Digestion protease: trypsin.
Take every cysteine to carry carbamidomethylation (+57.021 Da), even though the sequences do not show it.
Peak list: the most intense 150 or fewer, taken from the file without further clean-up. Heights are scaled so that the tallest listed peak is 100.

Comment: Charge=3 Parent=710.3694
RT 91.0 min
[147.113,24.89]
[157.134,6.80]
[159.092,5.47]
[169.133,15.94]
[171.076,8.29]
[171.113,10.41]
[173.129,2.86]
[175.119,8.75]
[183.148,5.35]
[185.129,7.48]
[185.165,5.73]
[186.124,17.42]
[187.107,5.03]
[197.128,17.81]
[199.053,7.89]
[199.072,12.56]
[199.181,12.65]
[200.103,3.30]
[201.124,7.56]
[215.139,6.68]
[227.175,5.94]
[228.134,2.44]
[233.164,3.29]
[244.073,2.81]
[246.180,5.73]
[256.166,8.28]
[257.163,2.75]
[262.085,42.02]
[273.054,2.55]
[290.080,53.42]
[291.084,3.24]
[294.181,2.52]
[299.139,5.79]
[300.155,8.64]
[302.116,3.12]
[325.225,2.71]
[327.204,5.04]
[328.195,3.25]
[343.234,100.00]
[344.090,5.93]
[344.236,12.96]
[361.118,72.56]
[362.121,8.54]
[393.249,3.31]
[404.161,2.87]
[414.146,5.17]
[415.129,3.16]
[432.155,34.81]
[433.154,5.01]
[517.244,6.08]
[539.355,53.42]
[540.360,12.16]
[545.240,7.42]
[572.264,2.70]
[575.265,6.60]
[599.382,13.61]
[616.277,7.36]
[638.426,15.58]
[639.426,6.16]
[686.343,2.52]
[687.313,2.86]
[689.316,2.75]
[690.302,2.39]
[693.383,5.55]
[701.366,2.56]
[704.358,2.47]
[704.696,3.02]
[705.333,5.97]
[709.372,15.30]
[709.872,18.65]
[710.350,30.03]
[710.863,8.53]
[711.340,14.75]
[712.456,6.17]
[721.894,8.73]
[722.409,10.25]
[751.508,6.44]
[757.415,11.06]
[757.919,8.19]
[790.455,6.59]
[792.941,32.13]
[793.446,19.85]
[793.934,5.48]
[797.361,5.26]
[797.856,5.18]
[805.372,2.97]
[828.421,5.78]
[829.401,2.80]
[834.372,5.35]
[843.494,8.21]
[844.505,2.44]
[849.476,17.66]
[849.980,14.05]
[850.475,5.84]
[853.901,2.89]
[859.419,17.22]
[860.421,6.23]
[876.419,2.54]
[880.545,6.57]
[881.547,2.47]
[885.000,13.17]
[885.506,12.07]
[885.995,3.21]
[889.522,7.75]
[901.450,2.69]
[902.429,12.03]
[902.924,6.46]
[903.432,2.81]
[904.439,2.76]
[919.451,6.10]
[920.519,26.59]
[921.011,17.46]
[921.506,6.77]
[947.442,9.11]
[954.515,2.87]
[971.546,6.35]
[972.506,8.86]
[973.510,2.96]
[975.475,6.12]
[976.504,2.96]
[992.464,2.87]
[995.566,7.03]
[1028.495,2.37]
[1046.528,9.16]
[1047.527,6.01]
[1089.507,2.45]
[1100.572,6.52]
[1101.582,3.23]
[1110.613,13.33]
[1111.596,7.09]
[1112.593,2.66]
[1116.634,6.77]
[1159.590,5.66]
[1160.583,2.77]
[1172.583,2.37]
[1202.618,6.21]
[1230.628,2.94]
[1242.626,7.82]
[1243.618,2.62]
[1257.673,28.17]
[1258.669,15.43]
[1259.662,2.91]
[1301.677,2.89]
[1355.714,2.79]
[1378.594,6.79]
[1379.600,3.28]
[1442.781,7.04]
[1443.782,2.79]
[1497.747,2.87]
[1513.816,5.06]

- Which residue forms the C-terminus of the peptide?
  Lysine, written K.

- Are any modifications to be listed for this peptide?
  No modifications to list.

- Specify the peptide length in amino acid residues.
  A total of 20 residues.

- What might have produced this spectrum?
  CEAAIAAGKFDDEIVPVPVK
ID confidence: 0.99

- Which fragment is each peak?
  147.113 (y1); 246.180 (y2); 343.234 (y3); 539.355 (y5); 638.426 (y6); 751.508 (y7); 880.545 (y8); 995.566 (y9); 1110.613 (y10); 1257.673 (y11); 693.383 (y12²⁺); 1442.781 (y13); 721.894 (y13²⁺); 1513.816 (y14); 757.415 (y14²⁺); 792.941 (y15²⁺); 849.476 (y16²⁺); 885.000 (y17²⁺); 920.519 (y18²⁺); 290.080 (b2); 361.118 (b3); 432.155 (b4); 545.240 (b5); 616.277 (b6); 687.313 (b7); 1378.594 (b13); 325.225 (y3-H2O); 414.146 (b4-H2O); 262.085 (a2); 404.161 (a4); 517.244 (a5); 704.358 (precursor-H2O³⁺); 157.134 (int(AI-CO)); 169.133 (int(VP-CO)); 185.129 (int(AI)); 186.124 (int(GK)); 197.128 (int(VP)); 200.103 (int(AAG)); 256.166 (int(AAI)); 257.163 (int(AGK)); 294.181 (int(PVP)); 327.204 (int(AAIA)); 393.249 (int(VPVP)); 291.084 (b2+i); 344.236 (y3+i); 362.121 (b3+i); 540.360 (y5+i); 639.426 (y6+i); 704.696 (precursor-H2O³⁺+i); 757.919 (y14²⁺+i); 793.446 (y15²⁺+i); 849.980 (y16²⁺+i); 850.475 (y16²⁺+2i); 881.547 (y8+i); 885.506 (y17²⁺+i); 1258.669 (y11+i); 1259.662 (y11+2i); 1379.600 (b13+i); 1443.782 (y13+i)

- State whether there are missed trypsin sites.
  1, on the C-terminal side of K9.

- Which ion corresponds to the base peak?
  m/z 343.234 corresponds to y3, i.e. the last 3 residues (PVK), charge 1+.